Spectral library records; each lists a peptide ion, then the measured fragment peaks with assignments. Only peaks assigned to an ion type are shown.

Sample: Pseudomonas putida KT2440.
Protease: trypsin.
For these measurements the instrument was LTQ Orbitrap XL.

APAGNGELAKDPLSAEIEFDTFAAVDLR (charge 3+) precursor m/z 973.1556
211.144	31	internal PL
288.203	79	y2
403.228	10	y3
573.332	13	y5
644.370	28	y6
710.346	5	b8
761.383	42	b16(2+)
781.382	5	b9
791.439	23	y7
817.914	5	b17(2+)
892.488	41	y8
1007.513	65	y9
1024.507	19	b11
1154.585	100	y10
1234.634	5	b13
1283.621	91	y11
1396.712	35	y12
1525.728	5	y13
Estimated confidence: 0.99